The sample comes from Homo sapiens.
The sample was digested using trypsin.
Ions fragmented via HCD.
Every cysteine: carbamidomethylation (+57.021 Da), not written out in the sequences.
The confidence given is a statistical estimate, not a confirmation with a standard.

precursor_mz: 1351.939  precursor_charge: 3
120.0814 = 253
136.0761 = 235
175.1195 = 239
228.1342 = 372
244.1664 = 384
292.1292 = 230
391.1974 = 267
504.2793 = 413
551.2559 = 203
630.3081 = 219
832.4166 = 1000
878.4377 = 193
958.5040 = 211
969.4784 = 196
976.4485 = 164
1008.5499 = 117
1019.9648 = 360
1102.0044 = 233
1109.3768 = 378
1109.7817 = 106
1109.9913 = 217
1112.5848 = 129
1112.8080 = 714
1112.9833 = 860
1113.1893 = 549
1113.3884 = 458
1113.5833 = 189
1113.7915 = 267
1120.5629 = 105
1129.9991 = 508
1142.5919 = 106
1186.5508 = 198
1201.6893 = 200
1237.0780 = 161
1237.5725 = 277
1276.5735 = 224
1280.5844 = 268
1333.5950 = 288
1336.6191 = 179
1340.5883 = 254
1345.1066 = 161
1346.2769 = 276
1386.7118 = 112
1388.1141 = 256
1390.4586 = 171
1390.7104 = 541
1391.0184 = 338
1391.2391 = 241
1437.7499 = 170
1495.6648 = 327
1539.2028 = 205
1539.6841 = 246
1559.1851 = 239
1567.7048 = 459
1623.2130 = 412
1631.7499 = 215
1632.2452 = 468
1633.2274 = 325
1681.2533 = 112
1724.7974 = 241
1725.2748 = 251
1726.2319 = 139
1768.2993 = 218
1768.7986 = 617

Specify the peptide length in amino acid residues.
A total of 37 residues.

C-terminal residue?
R = arginine.

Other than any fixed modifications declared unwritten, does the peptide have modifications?
No, none.

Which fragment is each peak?
175.1195 y1 +R | 832.4166 y7 | 969.4784 y8 +H | 976.4485 y17^2+ | 1019.9648 y18^2+ +S | 1129.9991 y20^2+ +GY | 1186.5508 y21^2+ +L | 1237.0780 y22^2+ +T | 1280.5844 y23^2+ +S | 1388.1141 y25^2+ +SQ | 1495.6648 y27^2+ +SQ | 1539.2028 y28^2+ +S | 1567.7048 y29^2+ +G | 1631.7499 y30^2+ +Q | 1681.2533 y31^2+ +V | 1724.7974 y32^2+ +S | 1768.2993 y33^2+ +S | 228.1342 b2 +LN | 391.1974 b3 +Y | 1559.1851 y29-17^2+ | 1623.2130 y30-17^2+ | 1346.2769 parent-17^3+ | 136.0761 Imm-Y | 1237.5725 y22^2+ M+1 | 1632.2452 y30^2+ M+1 | 1768.7986 y33^2+ M+1

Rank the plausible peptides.
LNYQSSVQGSSQSQSTLGYSSSSQQSSQYHPSHQAHR - fairly high